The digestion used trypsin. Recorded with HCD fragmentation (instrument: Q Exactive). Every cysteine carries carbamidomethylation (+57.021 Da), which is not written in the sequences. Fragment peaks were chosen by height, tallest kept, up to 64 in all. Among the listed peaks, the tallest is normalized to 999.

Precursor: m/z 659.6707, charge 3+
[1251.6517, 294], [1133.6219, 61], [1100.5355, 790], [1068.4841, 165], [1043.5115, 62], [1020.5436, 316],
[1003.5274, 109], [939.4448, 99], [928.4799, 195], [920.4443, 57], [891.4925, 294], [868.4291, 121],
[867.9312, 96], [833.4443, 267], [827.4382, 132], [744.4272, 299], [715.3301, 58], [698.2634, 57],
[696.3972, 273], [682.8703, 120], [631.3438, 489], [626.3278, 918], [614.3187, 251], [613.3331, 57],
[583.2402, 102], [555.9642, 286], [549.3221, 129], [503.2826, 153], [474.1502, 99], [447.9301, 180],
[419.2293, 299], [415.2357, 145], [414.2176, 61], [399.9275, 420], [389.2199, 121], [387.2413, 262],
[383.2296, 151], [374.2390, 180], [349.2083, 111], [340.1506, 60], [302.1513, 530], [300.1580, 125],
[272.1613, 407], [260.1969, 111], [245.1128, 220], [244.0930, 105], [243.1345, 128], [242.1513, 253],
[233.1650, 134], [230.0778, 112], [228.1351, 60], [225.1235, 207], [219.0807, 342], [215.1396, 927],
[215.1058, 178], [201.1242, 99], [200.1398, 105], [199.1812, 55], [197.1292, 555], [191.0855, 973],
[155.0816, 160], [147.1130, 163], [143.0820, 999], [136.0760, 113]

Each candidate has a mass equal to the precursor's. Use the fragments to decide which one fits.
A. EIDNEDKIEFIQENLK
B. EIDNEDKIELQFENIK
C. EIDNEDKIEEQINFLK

Selected: A, EIDNEDKIEFIQENLK. How many b and y ions does each candidate match? 11 for A, 9 for B and 7 for C.

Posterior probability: 99%
Peak annotations: y1 = 147.1130; a2 = 215.1396; b2-H2O = 225.1235; b2 = 243.1345; y2 = 260.1969; b3-H2O = 340.1506; y3 = 374.2390; int FIQ = 389.2199; int DNED = 474.1502; y4 = 503.2826; b5-H2O = 583.2402; y5-H2O = 613.3331; y5-NH3 = 614.3187; y5 = 631.3438; b6-H2O = 698.2634; y6 = 744.4272; y14++ = 867.9312; y14++ M+1 = 868.4291; y7 = 891.4925; b8-H2O = 939.4448; y8 = 1020.5436; b9-H2O = 1068.4841; y9 = 1133.6219